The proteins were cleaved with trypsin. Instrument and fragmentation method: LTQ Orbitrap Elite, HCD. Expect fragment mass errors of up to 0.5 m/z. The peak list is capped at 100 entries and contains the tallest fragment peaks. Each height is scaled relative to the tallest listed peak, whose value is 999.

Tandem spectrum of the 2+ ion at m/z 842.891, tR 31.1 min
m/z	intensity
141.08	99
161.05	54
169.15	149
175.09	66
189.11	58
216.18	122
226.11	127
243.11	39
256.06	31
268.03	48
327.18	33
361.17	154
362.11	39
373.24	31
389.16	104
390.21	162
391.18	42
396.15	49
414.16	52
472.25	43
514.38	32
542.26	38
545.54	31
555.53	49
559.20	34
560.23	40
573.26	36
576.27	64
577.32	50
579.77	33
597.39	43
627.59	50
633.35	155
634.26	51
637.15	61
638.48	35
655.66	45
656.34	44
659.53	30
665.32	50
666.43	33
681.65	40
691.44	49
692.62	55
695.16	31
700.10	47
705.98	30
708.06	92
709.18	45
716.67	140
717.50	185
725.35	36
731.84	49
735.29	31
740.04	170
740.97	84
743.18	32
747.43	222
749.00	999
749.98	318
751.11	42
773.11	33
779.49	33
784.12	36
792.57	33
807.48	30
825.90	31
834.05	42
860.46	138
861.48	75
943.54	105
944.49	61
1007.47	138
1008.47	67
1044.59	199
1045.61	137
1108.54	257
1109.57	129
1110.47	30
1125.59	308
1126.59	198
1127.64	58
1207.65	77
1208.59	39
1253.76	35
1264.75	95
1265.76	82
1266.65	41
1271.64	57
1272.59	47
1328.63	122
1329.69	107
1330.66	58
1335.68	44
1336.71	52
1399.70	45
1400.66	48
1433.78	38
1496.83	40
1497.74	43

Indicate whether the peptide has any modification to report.
Yes, list oxidation on M8.

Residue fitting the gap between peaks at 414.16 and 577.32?
Gap of 163.16 observed, consistent with residue mass 163.06 for tyrosine (Y).

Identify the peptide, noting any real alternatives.
TSPAGYTM(ox)INGWGSAR
Est. probability: 99%

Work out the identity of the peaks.
a2 161.05
y1 175.09
b2 189.11
y4-NH3 373.24
y4 390.21
y4 iso1 391.18
b5-H2O 396.15
b5 414.16
y5 576.27
b6 577.32
y6 633.35
y6 iso1 634.26
y14-H2O^2 740.04
y7 747.43
y14^2 749.00
y8 860.46
y8 iso1 861.48
y9 1007.47
y9 iso1 1008.47
y10 1108.54
y11 1271.64
y11 iso1 1272.59
y12 1328.63
y12 iso1 1329.69
b13-NH3 1335.68
y13 1399.70
y13 iso1 1400.66
y14 1496.83
y14 iso1 1497.74